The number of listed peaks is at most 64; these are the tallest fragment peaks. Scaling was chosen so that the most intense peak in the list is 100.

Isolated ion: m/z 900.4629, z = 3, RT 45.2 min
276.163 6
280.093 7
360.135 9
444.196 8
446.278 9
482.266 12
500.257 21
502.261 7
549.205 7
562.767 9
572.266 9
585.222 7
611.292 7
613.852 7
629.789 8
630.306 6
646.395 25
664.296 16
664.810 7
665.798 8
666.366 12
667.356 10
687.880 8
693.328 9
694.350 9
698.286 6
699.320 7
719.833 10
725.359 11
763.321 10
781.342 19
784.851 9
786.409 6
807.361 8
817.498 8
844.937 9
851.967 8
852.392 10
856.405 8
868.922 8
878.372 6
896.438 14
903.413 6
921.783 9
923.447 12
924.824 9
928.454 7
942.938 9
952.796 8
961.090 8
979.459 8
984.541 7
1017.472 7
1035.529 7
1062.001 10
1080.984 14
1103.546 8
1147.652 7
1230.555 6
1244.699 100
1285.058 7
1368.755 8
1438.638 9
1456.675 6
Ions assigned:
ion	m/z
y2 +TR	276.16
y4 +AV	446.28
y6 +SL	646.40
y9++ +M(+15.99)AV	482.27
y11 +AL	1147.65
y12 +P	1244.70
b6	585.22
b7 +L	698.29
y12-H2O++	613.85
b8-H2O	781.34
b14-NH3	1438.64
PALM(+15.99)A internal	500.26
Candidate peptides: {"EGPEGDLTLTENAQPALM(+15.99)AVSLAVTR": 0.90}
Formula: C114H191N31O42S
Precursor mass error: +6.9 ppm
Share of listed intensity explained: 34%
Backbone bonds with an ion: 8 of 25
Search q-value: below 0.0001
Species: Caulobacter vibrioides
Order not fixed by the main ion series: E1-D6, T8-Q14, A16-L17, M18-V20, S21-L22, A23-V24, T25-R26

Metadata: The sample analysed here came from Caulobacter vibrioides NA1000. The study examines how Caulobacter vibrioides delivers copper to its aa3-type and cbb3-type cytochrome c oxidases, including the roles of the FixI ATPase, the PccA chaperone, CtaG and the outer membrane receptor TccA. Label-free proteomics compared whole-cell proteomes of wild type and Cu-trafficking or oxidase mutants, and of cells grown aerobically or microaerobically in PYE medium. Recorded for this sample: strain: NA1000; material: whole cells. The sample was digested using trypsin. The instrument used was timsTOF Pro.